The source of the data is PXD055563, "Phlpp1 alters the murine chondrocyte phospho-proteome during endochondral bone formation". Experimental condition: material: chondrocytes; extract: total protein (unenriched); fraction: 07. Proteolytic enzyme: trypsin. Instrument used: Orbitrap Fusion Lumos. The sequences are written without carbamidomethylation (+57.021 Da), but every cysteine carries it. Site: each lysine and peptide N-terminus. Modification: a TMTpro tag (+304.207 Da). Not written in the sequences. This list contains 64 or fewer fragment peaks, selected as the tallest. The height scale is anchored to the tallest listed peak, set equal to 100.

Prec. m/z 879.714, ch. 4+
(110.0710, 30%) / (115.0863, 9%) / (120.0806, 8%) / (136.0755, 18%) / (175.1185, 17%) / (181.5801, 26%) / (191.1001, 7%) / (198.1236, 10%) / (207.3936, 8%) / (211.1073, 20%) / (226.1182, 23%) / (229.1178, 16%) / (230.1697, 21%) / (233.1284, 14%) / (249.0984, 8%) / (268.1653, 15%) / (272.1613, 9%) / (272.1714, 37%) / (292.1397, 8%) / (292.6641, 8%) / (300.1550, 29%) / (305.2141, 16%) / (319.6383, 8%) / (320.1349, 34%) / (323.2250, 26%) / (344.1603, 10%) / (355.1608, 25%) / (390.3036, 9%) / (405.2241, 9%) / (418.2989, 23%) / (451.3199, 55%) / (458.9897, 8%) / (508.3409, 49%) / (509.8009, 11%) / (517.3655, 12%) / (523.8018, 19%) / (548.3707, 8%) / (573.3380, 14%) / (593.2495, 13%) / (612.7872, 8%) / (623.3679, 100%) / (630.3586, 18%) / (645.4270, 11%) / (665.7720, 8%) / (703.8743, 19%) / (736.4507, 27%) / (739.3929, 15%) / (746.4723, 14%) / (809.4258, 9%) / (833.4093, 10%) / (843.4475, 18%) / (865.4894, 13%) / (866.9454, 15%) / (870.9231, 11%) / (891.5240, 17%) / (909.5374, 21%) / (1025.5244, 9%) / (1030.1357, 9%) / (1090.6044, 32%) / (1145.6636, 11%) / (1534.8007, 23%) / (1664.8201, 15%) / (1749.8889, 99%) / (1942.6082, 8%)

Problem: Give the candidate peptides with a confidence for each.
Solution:
1. IVQTYHVNM[Oxidation]AGTNPYTTITPQEIN[Deamidated]GK 99%

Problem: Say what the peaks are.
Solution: y1 = 451.3199; y2 = 508.3409; y3 = 623.3679; y4 = 736.4507; y5 = 865.4894; y7 = 1090.6044; b1 = 418.2989; b2 = 517.3655; b3 = 645.4270; b4 = 746.4723; b5 = 909.5374; b6²⁺ = 523.8018; b7 = 1145.6636; b7²⁺ = 573.3380; b8²⁺ = 630.3586; b9²⁺ = 703.8743; b10²⁺ = 739.3929; b11 = 1534.8007; b13 = 1749.8889; b5-H2O = 891.5240; b12-H2O²⁺ = 809.4258; a1 = 390.3036; int PQ-CO = 198.1236; int PQ = 226.1182; int IN[Deamidated] = 229.1178; int PQE = 355.1608; immonium H = 110.0710; immonium Y = 136.0755; cleaved tag = 305.2141

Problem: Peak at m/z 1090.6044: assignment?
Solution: The annotation at m/z 1090.6044 is y7, which stands for the last 7 residues (PQEINGK), charge 1+.

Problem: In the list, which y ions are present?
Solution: y1, y2, y3, y4, y5 and y7.

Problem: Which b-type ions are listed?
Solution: b1, b2, b3, b4, b5, b6, b7, b8, b9, b10, b11 and b13.

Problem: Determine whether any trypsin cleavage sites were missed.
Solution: No missed cleavages.